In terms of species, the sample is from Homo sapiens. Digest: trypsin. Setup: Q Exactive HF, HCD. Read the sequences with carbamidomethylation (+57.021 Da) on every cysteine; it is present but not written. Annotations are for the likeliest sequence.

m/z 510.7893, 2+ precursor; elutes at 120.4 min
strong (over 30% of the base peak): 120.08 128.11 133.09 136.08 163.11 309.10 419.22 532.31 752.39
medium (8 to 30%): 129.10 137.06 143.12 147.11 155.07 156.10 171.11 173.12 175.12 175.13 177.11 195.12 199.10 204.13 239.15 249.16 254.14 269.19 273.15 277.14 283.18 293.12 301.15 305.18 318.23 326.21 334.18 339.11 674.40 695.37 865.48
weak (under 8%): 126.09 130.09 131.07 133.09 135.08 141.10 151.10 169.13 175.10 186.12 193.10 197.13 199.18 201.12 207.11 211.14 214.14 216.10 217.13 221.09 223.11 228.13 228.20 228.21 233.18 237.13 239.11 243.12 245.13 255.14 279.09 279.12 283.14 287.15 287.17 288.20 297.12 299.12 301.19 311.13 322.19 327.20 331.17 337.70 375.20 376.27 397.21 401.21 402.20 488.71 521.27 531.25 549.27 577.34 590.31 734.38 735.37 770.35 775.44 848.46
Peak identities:
- y1, 147.11
- y2, 204.13
- y3, 305.18
- y4, 419.22
- y5, 532.31
- y6, 695.37
- y7, 752.39
- y8, 865.48
- b1, 156.10
- b2, 269.19
- b3, 326.21
- y1-H2O, 129.10
- y1-NH3, 130.09
- y2-H2O, 186.12
- y3-H2O, 287.17
- y4-H2O, 401.21
- y4-NH3, 402.20
- y7-H2O, 734.38
- a1, 128.11
- int(LG-CO), 143.12
- int(LG), 171.11
- int(GY-CO), 193.10
- int(NT), 216.10
- int(GY), 221.09
- int(IN), 228.13
- int(LGY), 334.18
- imm Y, 136.08
Assignment: (+42.01)-ILGYINTGK - 0.85 or anything else - 0.15
PTMs: acetylation on the N-terminus
Formula: C47H77N11O14
Monoisotopic mass: 1019.5651 Da
Matched intensity: 46%
Cleavages seen: 8 of 8
From protein: Aldehyde dehydrogenase, mitochondrial (ALDH2, P05091)
Location: 370-378
Organism: Homo sapiens
Stretches of unproven order: none